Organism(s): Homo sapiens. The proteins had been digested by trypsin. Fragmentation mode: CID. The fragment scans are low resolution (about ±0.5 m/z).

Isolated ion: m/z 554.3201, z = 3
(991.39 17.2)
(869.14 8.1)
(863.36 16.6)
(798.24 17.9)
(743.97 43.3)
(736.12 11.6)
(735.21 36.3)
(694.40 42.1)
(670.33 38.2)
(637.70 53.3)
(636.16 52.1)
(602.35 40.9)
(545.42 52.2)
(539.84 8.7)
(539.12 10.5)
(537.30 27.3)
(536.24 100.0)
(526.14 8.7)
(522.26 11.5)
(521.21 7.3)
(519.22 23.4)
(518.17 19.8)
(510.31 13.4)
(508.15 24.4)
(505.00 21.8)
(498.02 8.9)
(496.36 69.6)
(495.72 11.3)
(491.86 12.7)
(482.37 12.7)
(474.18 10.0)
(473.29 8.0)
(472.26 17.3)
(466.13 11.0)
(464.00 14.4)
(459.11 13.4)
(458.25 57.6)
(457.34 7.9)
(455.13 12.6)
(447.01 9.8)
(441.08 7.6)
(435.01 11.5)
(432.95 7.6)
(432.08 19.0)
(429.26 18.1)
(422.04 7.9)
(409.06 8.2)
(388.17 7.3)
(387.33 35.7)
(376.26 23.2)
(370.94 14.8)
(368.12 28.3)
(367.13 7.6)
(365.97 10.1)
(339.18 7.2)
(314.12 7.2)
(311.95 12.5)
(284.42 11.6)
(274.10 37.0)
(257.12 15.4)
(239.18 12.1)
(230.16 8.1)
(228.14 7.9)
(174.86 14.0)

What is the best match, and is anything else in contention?
[TMT6plex]-SMGMVQQLVALVR (high, 99%)

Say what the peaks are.
174.86 y1 | 274.10 y2 | 387.33 y3 | 458.25 y4 | 670.33 y6 | 464.00 y8 2+ | 636.16 b4 | 735.21 b5 | 863.36 b6 | 432.08 b6 2+ | 991.39 b7 | 496.36 b7 2+ | 602.35 b9 2+ | 637.70 b10 2+ | 694.40 b11 2+ | 743.97 b12 2+ | 441.08 y4-NH3 | 388.17 y3 M+1 | 459.11 y4 M+1 | 736.12 b5 M+1

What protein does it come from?
Hsp70-binding protein 1 (HSPBP1, Q9NZL4), residues 270 to 282.

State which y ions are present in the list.
y1, y2, y3, y4, y6 and y8.